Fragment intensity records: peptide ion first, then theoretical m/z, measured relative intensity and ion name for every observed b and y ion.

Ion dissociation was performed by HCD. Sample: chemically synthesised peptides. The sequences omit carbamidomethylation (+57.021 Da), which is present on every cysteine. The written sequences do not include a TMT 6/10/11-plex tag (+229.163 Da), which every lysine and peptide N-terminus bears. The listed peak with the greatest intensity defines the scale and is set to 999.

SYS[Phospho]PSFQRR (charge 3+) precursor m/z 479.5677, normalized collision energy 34
  [175.119:180] "y1"
  [230.143:30] "y3++"
  [303.677:70] "y4++"
  [317.202:60] "b1"
  [331.220:10] "y2"
  [347.193:30] "y5++"
  [395.720:999] "y6++"
  [459.279:30] "y3"
  [480.266:90] "b2"
  [606.347:20] "y4"
  [693.379:20] "y5"

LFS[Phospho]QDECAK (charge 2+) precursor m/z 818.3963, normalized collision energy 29
  [343.254:999] "b1"
  [376.276:709] "y1"
  [447.313:260] "y2"
  [490.323:569] "b2"
  [607.344:380] "y3"
  [736.386:839] "y4"
  [851.413:230] "y5"
  [900.407:170] "b5"
  [979.472:370] "y6"
  [1029.449:60] "b6"
  [1146.470:50] "y7"
  [1293.538:50] "y8"

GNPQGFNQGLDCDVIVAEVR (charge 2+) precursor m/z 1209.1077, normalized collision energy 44
  [175.119:669] "y1"
  [274.187:679] "y2"
  [287.192:729] "b1"
  [401.235:999] "b2"
  [403.230:80] "y3"
  [474.267:140] "y4"
  [498.287:200] "b3"
  [573.336:160] "y5"
  [626.346:300] "b4"
  [683.367:230] "b5"
  [686.420:130] "y6"
  [785.488:549] "y7"
  [830.436:140] "b6"
  [900.515:70] "y8"
  [944.479:140] "b7"
  [1060.546:360] "y9"
  [1072.537:80] "b8"
  [1129.559:50] "b9"
  [1175.573:60] "y10"
  [1345.678:60] "y12"
  [1587.780:30] "y14"
  [1632.727:40] "b13"

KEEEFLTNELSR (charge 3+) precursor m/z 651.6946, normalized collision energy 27
  [175.119:569] "y1"
  [262.151:101] "y2"
  [294.218:240] "b1++"
  [358.739:557] "b2++"
  [375.235:544] "y3"
  [423.260:632] "b3++"
  [487.782:797] "b4++"
  [504.278:76] "y4"
  [561.316:708] "b5++"
  [587.428:25] "b1"
  [617.858:784] "b6++"
  [668.382:417] "b7++"
  [719.368:430] "y6"
  [725.403:303] "b8++"
  [789.924:999] "b9++"
  [832.452:215] "y7"
  [846.466:291] "b10++"
  [889.982:253] "b11++"
  [974.556:63] "b4"
  [979.521:228] "y8"
  [1108.563:177] "y9"
  [1366.649:38] "y11"

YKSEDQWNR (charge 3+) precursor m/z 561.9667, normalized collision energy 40
  [175.119:529] "y1"
  [289.162:60] "y2"
  [375.749:50] "b2++"
  [393.234:100] "b1"
  [419.265:40] "b3++"
  [475.241:60] "y3"
  [483.787:130] "b4++"
  [541.300:999] "b5++"
  [603.300:619] "y4"
  [605.329:390] "b6++"
  [646.333:60] "y8++"
  [698.369:40] "b7++"
  [718.327:110] "y5"
  [755.391:170] "b8++"
  [847.369:40] "y6"
  [934.401:120] "y7"
  [1081.593:50] "b5"
  [1209.652:30] "b6"

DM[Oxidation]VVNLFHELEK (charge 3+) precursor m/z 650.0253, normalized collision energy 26
  [345.197:20] "b1"
  [376.276:210] "y1"
  [442.756:809] "y5++"
  [505.318:430] "y2"
  [516.290:170] "y6++"
  [572.832:50] "y7++"
  [591.301:60] "b3"
  [601.315:649] "b8++"
  [618.402:729] "y3"
  [629.853:50] "y8++"
  [665.837:999] "b9++"
  [679.388:20] "y9++"
  [690.369:120] "b4"
  [722.379:420] "b10++"
  [747.445:689] "y4"
  [786.900:190] "b11++"
  [802.439:30] "y11++"
  [804.412:190] "b5"
  [884.504:360] "y5"
  [917.496:270] "b6"
  [1031.572:70] "y6"
  [1064.565:480] "b7"

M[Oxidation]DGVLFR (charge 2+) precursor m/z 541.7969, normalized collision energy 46
  [175.119:899] "y1"
  [322.187:120] "y2"
  [377.206:60] "b1"
  [435.271:80] "y3"
  [492.233:30] "b2"
  [534.340:30] "y4"
  [549.254:100] "b3"
  [591.361:999] "y5"
  [648.322:80] "b4"
  [706.388:250] "y6"
  [761.406:50] "b5"

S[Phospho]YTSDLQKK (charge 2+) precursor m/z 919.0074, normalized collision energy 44
  [376.276:999] "y1"
  [397.169:170] "b1"
  [487.842:180] "y4++"
  [588.871:30] "y6++"
  [639.395:30] "y7++"
  [733.534:430] "y2"
  [861.592:170] "y3"
  [974.676:300] "y4"
  [1089.703:50] "y5"
  [1176.735:80] "y6"
  [1277.783:60] "y7"

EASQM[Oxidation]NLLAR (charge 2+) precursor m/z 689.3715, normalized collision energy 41
  [175.119:999] "y1"
  [246.156:120] "y2"
  [359.213:559] "b1"
  [430.250:330] "b2"
  [472.324:70] "y4"
  [517.282:420] "b3"
  [586.367:220] "y5"
  [645.341:649] "b4"
  [792.376:70] "b5"
  [906.419:120] "b6"
  [1019.503:30] "b7"

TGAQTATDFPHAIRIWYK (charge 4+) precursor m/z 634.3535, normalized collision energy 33
  [376.276:105] "y1"
  [388.239:53] "b2"
  [439.266:237] "y8+++"
  [459.276:210] "b3"
  [471.617:394] "y9+++"
  [520.640:105] "y10+++"
  [539.339:53] "y2"
  [554.347:79] "y6++"
  [587.335:342] "b4"
  [589.866:237] "y7++"
  [592.665:79] "y12+++"
  [616.344:53] "y13+++"
  [658.395:289] "y8++"
  [688.383:184] "b5"
  [706.922:999] "y9++"
  [759.420:105] "b6"
  [780.456:263] "y10++"
  [837.970:158] "y11++"
  [888.493:263] "y12++"
  [924.012:79] "y13++"
  [974.536:53] "y14++"
  [975.494:210] "b8"
  [1122.563:26] "b9"

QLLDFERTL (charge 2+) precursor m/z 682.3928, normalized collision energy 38
  [132.102:40] "y1"
  [233.150:160] "y2"
  [358.229:619] "b1"
  [389.251:290] "y3"
  [471.313:340] "b2"
  [518.293:40] "y4"
  [566.322:310] "b7++"
  [584.397:230] "b3"
  [616.845:80] "b8++"
  [665.362:849] "y5"
  [699.424:999] "b4"
  [780.389:110] "y6"
  [846.492:150] "b5"
  [893.473:130] "y7"
  [975.535:150] "b6"
  [1006.557:170] "y8"

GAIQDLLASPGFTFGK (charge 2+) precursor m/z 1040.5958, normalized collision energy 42
  [287.192:380] "b1"
  [358.229:969] "b2"
  [376.276:230] "y1"
  [433.297:410] "y2"
  [471.313:400] "b3"
  [580.366:200] "y3"
  [599.371:190] "b4"
  [681.413:120] "y4"
  [714.398:999] "b5"
  [827.482:280] "b6"
  [828.482:170] "y5"
  [885.503:40] "y6"
  [940.567:160] "b7"
  [982.556:190] "y7"
  [1011.604:70] "b8"
  [1069.588:70] "y8"
  [1098.636:30] "b9"
  [1140.625:30] "y9"
  [1253.709:10] "y10"

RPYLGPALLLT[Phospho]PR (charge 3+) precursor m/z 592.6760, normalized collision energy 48
  [175.119:799] "y1"
  [193.639:60] "b1++"
  [272.172:999] "y2"
  [323.697:80] "b3++"
  [380.239:40] "b4++"
  [386.271:180] "b1"
  [408.750:200] "b5++"
  [457.276:460] "b6++"
  [492.795:619] "b7++"
  [549.337:210] "b8++"
  [605.879:30] "b9++"
  [646.387:60] "b3"
  [816.493:130] "b5"
  [913.546:20] "b6"
  [984.583:160] "b7"
  [1097.667:40] "b8"